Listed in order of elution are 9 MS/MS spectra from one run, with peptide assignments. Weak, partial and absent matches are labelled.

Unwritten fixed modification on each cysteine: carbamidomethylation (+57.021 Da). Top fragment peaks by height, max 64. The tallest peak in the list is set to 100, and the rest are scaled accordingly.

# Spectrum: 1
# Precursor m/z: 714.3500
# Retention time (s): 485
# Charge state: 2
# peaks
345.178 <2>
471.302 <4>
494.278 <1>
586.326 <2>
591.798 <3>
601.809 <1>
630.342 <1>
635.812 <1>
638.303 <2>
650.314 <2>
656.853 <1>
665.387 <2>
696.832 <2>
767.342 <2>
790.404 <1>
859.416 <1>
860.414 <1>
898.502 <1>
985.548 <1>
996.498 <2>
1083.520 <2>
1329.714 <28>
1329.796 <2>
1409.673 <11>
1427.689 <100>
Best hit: ASSVSTKES[+79.9663]PARK - fairly confident
Elemental formula: C55H99N18O24P | Matched intensity: 70%
Fragment assignments:
b4	345.18
y4	471.30
y11-H3PO4(2+)	586.33
y10(2+)	591.80
y5	638.30
y6	767.34
b8	790.40
b9-H3PO4	859.42
b9-H3PO4 M+1	860.41
y8-H3PO4	898.50
y9-H3PO4	985.55
y8	996.50
y9	1083.52
prec	1427.69

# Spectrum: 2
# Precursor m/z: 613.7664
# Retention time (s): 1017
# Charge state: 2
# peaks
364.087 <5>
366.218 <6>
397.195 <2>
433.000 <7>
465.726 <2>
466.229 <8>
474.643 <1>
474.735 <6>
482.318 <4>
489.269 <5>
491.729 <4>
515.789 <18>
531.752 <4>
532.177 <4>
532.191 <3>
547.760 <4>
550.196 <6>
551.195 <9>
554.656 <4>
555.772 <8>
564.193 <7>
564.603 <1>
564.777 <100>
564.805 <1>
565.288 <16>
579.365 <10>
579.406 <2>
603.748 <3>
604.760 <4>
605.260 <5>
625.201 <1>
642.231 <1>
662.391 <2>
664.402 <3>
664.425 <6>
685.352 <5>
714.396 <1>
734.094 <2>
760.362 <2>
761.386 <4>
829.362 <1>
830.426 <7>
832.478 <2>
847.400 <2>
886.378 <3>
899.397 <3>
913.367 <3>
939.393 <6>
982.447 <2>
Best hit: T[+79.9663]PTST[+79.9663]PVHVK - fairly confident; TPT[+79.9663]ST[+79.9663]PVHVK - doubtful; T[+79.9663]PTS[+79.9663]TPVHVK - doubtful
The peaks do not settle the modification site.
Elemental formula: C47H81N13O21P2 | Matched intensity: 48%
Fragment assignments, taking the likeliest candidate:
y3-NH3	366.22
y8-H2O(2+)	465.73
y8(2+)	474.74
b9-H3PO4(2+)	491.73
b5-H3PO4	550.20
prec-H3PO4(2+)	564.78
y5	579.37
prec-H2O(2+)	604.76
prec-NH3(2+)	605.26
y6-H3PO4	662.39
y6	760.36
y7	847.40
b9-H3PO4	982.45

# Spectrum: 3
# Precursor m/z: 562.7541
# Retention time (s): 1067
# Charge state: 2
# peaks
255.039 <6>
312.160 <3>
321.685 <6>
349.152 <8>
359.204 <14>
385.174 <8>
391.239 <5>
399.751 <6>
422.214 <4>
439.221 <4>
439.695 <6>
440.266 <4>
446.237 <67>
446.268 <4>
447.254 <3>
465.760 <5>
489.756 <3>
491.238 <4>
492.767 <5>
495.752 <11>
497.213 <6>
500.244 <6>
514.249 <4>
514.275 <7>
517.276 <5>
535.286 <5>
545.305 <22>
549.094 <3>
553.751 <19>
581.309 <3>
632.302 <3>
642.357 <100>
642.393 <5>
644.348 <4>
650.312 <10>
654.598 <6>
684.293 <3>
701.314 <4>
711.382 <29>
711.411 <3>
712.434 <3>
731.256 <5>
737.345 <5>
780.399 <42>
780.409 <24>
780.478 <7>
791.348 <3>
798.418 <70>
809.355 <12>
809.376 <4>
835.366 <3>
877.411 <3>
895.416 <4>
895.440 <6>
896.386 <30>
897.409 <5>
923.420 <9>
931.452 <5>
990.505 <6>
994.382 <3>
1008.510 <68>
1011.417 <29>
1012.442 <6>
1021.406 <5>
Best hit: LDSS[+79.9663]PVSSPR - confident
Elemental formula: C43H74N13O20P | Matched intensity: 55%
Fragment assignments:
int. SS[+79.9663]	255.04
y6(2+)	321.69
y3	359.20
b4-H3PO4	385.17
y8-H2O(2+)	439.70
y4	446.24
y9-H2O(2+)	497.21
y5	545.31
prec-H2O(2+)	553.75
y6	642.36
y7-H3PO4	711.38
y7-H2O	791.35
y8-H3PO4	798.42
y7	809.36
y8	896.39
y9-NH3	994.38
y9	1011.42

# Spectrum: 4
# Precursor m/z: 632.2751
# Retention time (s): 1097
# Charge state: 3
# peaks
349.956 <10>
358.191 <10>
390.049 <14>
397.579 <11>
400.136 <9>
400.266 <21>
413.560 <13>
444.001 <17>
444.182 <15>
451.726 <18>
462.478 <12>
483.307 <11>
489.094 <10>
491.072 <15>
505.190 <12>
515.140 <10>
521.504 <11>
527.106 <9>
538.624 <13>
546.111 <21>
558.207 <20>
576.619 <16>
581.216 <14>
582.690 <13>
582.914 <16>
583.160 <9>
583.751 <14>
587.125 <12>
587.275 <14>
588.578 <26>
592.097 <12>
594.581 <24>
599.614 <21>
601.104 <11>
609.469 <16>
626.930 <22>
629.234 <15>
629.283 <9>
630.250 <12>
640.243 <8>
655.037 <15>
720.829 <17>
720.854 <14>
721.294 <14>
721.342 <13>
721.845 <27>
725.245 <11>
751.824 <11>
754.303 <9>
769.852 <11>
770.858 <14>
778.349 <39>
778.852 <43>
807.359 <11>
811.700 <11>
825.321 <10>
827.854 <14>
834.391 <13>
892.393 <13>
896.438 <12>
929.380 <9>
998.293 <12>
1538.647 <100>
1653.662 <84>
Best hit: IQDPTEDAEAEDT[+79.9663]PRK - fairly confident
Elemental formula: C74H120N21O35P | Matched intensity: 34%
Fragment assignments:
y3	400.27
y4-H3PO4	483.31
y15(3+)	594.58
prec-H3PO4(3+)	599.61
y13-H3PO4(2+)	720.83
y12(2+)	721.29
y14-H3PO4(2+)	778.35
y14-H3PO4(2+) M+1	778.85
y13	1538.65
y14	1653.66

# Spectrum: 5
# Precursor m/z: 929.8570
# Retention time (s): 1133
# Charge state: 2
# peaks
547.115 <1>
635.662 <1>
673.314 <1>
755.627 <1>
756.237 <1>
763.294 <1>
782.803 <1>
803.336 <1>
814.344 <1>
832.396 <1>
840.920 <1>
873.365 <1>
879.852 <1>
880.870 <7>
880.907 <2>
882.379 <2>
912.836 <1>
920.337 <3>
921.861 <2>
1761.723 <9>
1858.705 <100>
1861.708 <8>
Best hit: GNGS[+79.9663]GGSRENSTVDFS[+79.9663]K - doubtful; GNGSGGS[+79.9663]RENSTVDFS[+79.9663]K - doubtful; GNGSGGSRENS[+79.9663]TVDFS[+79.9663]K - doubtful; GNGS[+79.9663]GGSRENS[+79.9663]TVDFSK - doubtful
The peaks do not settle the modification site.
Fragment assignments, taking the likeliest candidate:
prec-H3PO4(2+)	880.87
prec	1858.71

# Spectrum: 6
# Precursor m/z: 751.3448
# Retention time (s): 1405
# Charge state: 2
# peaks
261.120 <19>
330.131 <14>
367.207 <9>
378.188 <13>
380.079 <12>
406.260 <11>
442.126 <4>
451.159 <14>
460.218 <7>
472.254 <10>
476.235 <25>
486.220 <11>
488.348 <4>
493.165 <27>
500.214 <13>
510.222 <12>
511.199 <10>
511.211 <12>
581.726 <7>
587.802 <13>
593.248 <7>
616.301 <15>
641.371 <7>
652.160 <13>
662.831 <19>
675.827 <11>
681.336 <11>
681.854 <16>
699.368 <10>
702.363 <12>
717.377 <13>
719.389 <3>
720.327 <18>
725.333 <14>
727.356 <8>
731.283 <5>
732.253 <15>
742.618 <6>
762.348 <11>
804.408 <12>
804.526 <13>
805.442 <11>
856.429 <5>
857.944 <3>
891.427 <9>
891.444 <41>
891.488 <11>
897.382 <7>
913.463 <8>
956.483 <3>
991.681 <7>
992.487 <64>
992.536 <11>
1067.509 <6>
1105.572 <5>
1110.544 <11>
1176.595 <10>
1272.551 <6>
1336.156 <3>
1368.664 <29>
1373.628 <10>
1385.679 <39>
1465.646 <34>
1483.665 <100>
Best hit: QTS[+79.9663]LTSSQLAEEK - fairly confident; QT[+79.9663]SLTSSQLAEEK - doubtful
The peaks do not settle the modification site.
Elemental formula: C58H101N16O28P | Matched intensity: 25%
Fragment assignments, taking the likeliest candidate:
int. AEE	330.13
y4	476.24
b4-NH3	493.17
y11-H3PO4(2+)	587.80
y6-H2O	699.37
y6	717.38
y7	804.41
y8	891.44
y9	992.49
y10	1105.57
y12	1373.63

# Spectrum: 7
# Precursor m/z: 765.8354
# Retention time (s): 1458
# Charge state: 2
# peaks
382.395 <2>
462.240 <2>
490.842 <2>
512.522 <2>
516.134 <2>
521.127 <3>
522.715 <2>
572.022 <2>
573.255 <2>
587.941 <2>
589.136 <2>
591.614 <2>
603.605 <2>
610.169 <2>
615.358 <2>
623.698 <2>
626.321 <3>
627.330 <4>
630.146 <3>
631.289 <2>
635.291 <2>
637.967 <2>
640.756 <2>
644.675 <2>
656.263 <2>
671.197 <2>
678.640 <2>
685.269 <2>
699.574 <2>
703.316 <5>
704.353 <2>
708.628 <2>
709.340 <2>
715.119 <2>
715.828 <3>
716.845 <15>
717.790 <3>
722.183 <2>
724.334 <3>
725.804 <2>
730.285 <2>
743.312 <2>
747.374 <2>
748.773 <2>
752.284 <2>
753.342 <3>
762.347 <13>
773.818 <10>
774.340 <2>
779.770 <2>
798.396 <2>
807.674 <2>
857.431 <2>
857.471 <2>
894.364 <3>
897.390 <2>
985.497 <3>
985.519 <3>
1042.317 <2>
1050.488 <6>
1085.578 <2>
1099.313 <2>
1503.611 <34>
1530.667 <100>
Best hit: NKAS[+79.9663]PQSEFMPSK - tentative
Fragment assignments:
y4	462.24
b11-NH3(2+)	640.76
prec-H3PO4(2+)	716.85
y9	1050.49
prec	1530.67

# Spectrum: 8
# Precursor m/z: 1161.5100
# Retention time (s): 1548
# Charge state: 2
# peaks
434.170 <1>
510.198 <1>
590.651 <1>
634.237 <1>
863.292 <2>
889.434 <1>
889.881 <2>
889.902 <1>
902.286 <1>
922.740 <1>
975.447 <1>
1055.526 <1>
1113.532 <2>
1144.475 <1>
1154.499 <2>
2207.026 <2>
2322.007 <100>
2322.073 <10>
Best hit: NEMGIPQQTTS[+79.9663]PENAGPQNTK - tentative; NEMGIPQQTT[+79.9663]SPENAGPQNTK - doubtful; NEMGIPQQT[+79.9663]TSPENAGPQNTK - doubtful
The peaks do not settle the modification site.
Fragment assignments, taking the likeliest candidate:
y10	1055.53
prec	2322.01

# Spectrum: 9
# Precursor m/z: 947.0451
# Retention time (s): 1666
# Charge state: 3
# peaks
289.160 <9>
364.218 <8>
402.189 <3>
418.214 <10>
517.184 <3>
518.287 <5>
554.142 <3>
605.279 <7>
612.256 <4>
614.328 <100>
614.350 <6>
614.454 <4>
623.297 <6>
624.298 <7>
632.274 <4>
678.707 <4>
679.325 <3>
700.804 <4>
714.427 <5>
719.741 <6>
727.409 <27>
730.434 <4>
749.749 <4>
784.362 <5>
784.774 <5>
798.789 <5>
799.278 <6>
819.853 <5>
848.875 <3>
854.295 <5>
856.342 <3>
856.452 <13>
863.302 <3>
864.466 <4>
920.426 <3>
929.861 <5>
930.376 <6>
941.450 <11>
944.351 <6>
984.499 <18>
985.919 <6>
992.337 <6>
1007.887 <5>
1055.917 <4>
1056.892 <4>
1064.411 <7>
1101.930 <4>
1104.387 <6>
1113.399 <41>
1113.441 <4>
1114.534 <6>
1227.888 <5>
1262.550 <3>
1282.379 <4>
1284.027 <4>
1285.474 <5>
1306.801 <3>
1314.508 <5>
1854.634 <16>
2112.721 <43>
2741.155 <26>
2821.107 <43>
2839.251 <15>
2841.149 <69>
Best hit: S[+79.9663]QTTTERDSDT[+79.9663]DVEEEELPVENR - doubtful; S[+79.9663]QTTTERDS[+79.9663]DTDVEEEELPVENR - doubtful; S[+79.9663]QTT[+79.9663]TERDSDTDVEEEELPVENR - doubtful; S[+79.9663]QTTT[+79.9663]ERDSDTDVEEEELPVENR - doubtful
The peaks do not settle the modification site.
Fragment assignments, taking the likeliest candidate:
y2	289.16
y5	614.33
y6	727.41
b13(2+)	798.79
y13(2+)	819.85
b14-H2O(2+)	854.30
y7	856.45
b14(2+)	863.30
b16(2+)	992.34
b17-H3PO4(2+)	1007.89
b18-H3PO4(2+)	1064.41
b18-H2O(2+)	1104.39
b18(2+)	1113.40
y9	1114.53
b22-H3PO4(2+)	1284.03
b15	1854.63
b17	2112.72

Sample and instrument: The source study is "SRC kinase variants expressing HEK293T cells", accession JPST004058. The specimen is from Homo sapiens. The sample: strain: HEK293T; material: cell lysate; extract: TiO2 phosphopeptide enrichment; genotype: GFP only (control). Peptides were produced with trypsin as the protease.